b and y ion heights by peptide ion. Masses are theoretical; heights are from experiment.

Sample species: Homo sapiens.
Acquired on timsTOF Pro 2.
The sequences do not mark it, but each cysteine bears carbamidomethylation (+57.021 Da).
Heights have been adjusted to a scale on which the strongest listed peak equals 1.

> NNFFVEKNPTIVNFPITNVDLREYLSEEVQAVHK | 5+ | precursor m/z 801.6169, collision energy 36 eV
1350.703 0.30 y23(2+)
1304.663 0.20 b11
1302.669 0.09 y11
1301.169 0.32 y22(2+)
1244.148 0.28 y21(2+)
1191.579 0.22 b10
1170.613 0.54 y20(2+)
1139.605 0.10 y10
1122.087 0.37 y19(2+)
1090.532 0.29 b9
1065.545 0.31 y18(2+)
1026.521 0.47 y9
1015.021 0.48 y17(2+)
993.479 0.76 b8
958.000 0.33 y16(2+)
939.489 0.49 y8
908.465 0.56 y15(2+)
879.436 0.24 b7
850.952 0.54 y14(2+)
832.925 0.26 b14(2+)
759.391 0.39 b13(2+)
751.341 0.49 b6
702.370 0.44 b12(2+)
681.404 0.11 y6
622.298 0.68 b5
596.293 1.00 b10(2+)
582.336 0.38 y5
523.230 0.62 b4
513.764 0.49 y9(2+)
497.243 0.62 b8(2+)
454.277 0.54 y4
376.162 0.47 b3
284.172 0.27 y2
229.093 0.37 b2

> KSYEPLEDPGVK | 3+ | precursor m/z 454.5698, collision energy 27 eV
854.462 0.33 y8
757.409 0.36 y7
718.377 0.42 b6
644.325 0.85 y6
605.293 0.37 b5
515.282 0.53 y5
508.240 0.98 b4
400.255 1.00 y4
379.198 0.79 b3

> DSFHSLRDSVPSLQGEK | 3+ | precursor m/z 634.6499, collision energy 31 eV
1144.538 0.22 b10
1045.470 0.03 b9
944.505 0.27 y9
893.958 0.35 y16(2+)
850.442 0.33 y15(2+)
813.897 0.37 b15(2+)
776.908 1.00 y14(2+)
758.404 0.84 y7
721.357 0.23 b13(2+)
708.378 0.27 y13(2+)
664.862 0.25 y12(2+)
661.352 0.42 y6
574.226 0.20 b5
572.773 0.51 b10(2+)
523.239 0.38 b9(2+)
487.194 0.30 b4
422.209 0.48 b7(2+)
379.706 0.39 y7(2+)
350.135 0.46 b3
333.177 0.03 y3

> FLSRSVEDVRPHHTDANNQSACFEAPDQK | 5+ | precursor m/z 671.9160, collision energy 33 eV
1065.467 0.30 y9
994.430 0.44 y8
981.482 1.00 b17(2+)
934.463 0.49 b8
834.399 0.44 y7
819.436 0.72 b7
780.905 0.39 b13(2+)
712.376 0.12 b12(2+)
687.331 0.32 y6
643.846 0.60 b11(2+)
595.320 0.29 b10(2+)
558.288 0.43 y5
497.719 0.69 y8(2+)
487.251 0.84 y4
275.171 0.78 y2

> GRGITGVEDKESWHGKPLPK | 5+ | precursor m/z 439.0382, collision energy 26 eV
1178.632 0.14 y10
1049.589 0.08 y9
962.557 0.22 y8
904.471 0.22 y16(2+)
853.947 0.44 y15(2+)
776.478 0.48 y7
775.902 0.44 y13(2+)
770.416 0.30 b8
711.380 0.58 y12(2+)
653.867 0.41 y11(2+)
641.373 0.11 b7
639.419 0.68 y6
589.819 0.46 y10(2+)
582.397 0.45 y5
571.794 0.29 b11(2+)
542.305 0.64 b6
525.298 0.34 y9(2+)
507.272 0.30 b10(2+)
485.283 0.35 b5
481.782 0.59 y8(2+)
454.302 0.32 y4
388.742 0.47 y7(2+)
384.235 0.96 b4
271.151 0.36 b3
244.166 1.00 y2
136.079 0.03 b3(2+)

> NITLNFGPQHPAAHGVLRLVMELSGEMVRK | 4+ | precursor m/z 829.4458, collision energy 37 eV
1498.755 0.07 b14
1278.188 0.53 y23(2+)
1122.569 0.47 b10
1048.577 0.63 y19(2+)
1048.546 0.70 y9
985.510 0.50 b9
977.540 0.40 y17(2+)
909.010 0.79 y16(2+)
857.452 0.98 b8
830.966 0.76 y14(2+)
827.926 1.00 b16(2+)
806.419 0.96 y7
719.387 0.49 y6
703.377 0.64 b6
590.297 0.81 y10(2+)
556.309 0.74 b5
533.323 0.52 y4
442.266 0.44 b4
329.182 0.50 b3
303.214 0.75 y2

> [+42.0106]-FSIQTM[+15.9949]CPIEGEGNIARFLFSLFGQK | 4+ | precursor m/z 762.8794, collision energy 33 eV
1142.083 0.42 y20(2+)
1062.068 0.46 y19(2+)
1013.541 0.33 y18(2+)
956.999 0.70 y17(2+)
892.478 1.00 y16(2+)
863.967 0.46 y15(2+)
826.446 0.52 y7
799.446 0.85 y14(2+)
770.935 0.58 y13(2+)
679.377 0.21 y6
657.372 0.28 y11(2+)
592.345 0.22 y5
479.261 0.34 y4
332.193 0.47 y3

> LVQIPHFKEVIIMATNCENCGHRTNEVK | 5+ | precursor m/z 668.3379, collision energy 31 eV
1304.772 0.37 b11
1191.688 0.51 b10
1092.620 0.85 b9
960.909 0.53 y16(2+)
940.496 0.70 y8
895.389 1.00 y15(2+)
859.870 0.62 y14(2+)
810.471 0.39 b14(2+)
809.346 0.56 y13(2+)
752.325 0.79 y12(2+)
746.416 0.34 y6
709.432 0.38 b12(2+)
672.310 0.44 y11(2+)
652.890 0.91 b11(2+)
607.788 0.78 y10(2+)
375.224 0.55 y3
341.218 0.88 b3

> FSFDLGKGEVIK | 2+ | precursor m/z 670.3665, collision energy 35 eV
1193.620 0.42 b11
1192.657 0.51 y11
1105.625 0.37 y10
1080.536 0.56 b10
981.468 0.28 b9
958.557 0.79 y9
852.425 0.19 b8
843.530 0.47 y8
795.404 0.52 b7
730.446 1.00 y7
673.424 0.50 y6
667.309 0.38 b6
610.287 0.51 b5
545.329 0.42 y5
497.203 0.78 b4
488.308 0.38 y4
382.176 0.73 b3
359.265 0.75 y3
260.197 0.48 y2

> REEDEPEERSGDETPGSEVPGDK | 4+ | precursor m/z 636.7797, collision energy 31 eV
1064.949 0.25 b19(2+)
1015.414 0.31 b18(2+)
907.377 0.40 b16(2+)
885.431 0.33 y9
885.358 0.22 b7
830.376 0.26 y16(2+)
830.340 0.32 b14(2+)
788.378 0.39 y8
779.816 0.31 b13(2+)
731.357 0.19 y7
715.295 0.21 b12(2+)
659.263 0.26 b5
493.743 0.26 y10(2+)
443.219 1.00 y9(2+)
416.214 0.14 y4
319.161 0.23 y3

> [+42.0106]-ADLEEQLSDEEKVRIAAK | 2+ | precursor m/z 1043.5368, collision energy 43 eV
1245.680 0.82 y11
1043.621 0.11 y9
1043.453 0.39 b9
841.394 0.59 b7
785.536 1.00 y7
600.251 0.52 b5
558.372 0.60 y5
471.209 0.92 b4

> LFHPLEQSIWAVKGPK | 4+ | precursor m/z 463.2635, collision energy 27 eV
1242.684 0.39 y11
1113.641 0.36 y10
985.583 0.51 y9
865.457 0.97 b7
785.467 0.45 y7
737.398 0.29 b6
726.914 0.86 y13(2+)
608.355 0.95 b5
599.388 0.37 y6
528.350 0.38 y5
495.271 0.58 b4
493.295 1.00 y9(2+)
398.219 0.61 b3

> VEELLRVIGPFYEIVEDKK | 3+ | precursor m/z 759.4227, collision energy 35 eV
1545.831 0.14 b13
1324.678 0.42 y11
1267.657 0.56 y10
1253.725 0.08 b11
1170.604 0.61 y9
1089.096 0.52 y18(2+)
1024.575 0.41 y17(2+)
1023.536 0.43 y8
1009.604 0.48 b9
960.054 0.54 y16(2+)
952.583 0.54 b8
944.017 0.47 b16(2+)
903.512 0.90 y15(2+)
860.472 0.31 y7
839.499 0.63 b7
773.419 0.94 b13(2+)
768.919 0.86 y13(2+)
740.430 0.67 b6
731.430 0.69 y6
719.385 0.91 y12(2+)
662.843 0.90 y11(2+)
634.332 0.54 y10(2+)
618.346 0.61 y5
584.329 0.49 b5
519.277 0.32 y4
512.271 0.89 y8(2+)
476.795 1.00 b8(2+)
370.719 0.90 b6(2+)
358.161 0.63 b3
229.118 0.77 b2

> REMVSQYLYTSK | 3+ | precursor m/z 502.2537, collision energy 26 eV
902.462 0.27 y7
894.414 0.59 b7
774.403 0.56 y6
731.350 0.97 b6
611.340 0.76 y5
603.292 1.00 b5
516.260 0.39 b4
504.253 0.68 b8(2+)
498.256 0.94 y4
495.251 0.73 y8(2+)
417.191 0.87 b3
302.150 0.06 b5(2+)
286.151 0.69 b2